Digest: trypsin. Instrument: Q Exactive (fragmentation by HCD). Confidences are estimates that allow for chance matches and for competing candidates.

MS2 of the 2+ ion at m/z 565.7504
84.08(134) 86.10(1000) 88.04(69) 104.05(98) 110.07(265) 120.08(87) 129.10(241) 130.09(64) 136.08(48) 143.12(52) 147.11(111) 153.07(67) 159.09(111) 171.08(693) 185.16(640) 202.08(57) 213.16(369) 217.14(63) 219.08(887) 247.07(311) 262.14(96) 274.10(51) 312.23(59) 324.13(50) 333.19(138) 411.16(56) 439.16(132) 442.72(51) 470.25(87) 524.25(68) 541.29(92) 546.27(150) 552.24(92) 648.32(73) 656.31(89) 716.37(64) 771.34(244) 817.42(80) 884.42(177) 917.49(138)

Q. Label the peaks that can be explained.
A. [(84.08, "K-17 immonium"), (86.10, "L/I immonium"), (88.04, "a1"), (104.05, "M immonium"), (110.07, "H immonium"), (129.10, "y1-18"), (130.09, "y1-17"), (147.11, "y1"), (159.09, "W immonium"), (219.08, "a2"), (247.07, "b2"), (324.13, "DAH internal"), (333.19, "y2"), (439.16, "DDAH internal"), (442.72, "y7(2+)"), (470.25, "y3"), (541.29, "y4"), (656.31, "y5"), (771.34, "y6"), (884.42, "y7")]

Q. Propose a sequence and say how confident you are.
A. DMLDDAHWK [0.99]

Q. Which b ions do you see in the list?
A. b2.

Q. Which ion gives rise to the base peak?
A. For m/z 86.10, the assignment is L/I immonium: the immonium ion of leucine or isoleucine.

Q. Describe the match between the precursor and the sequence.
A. Calc. m/z 565.7504, error 0.0 ppm.

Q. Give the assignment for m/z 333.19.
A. Peak m/z 333.19 -> y2: the last 2 residues (WK), charge 1+.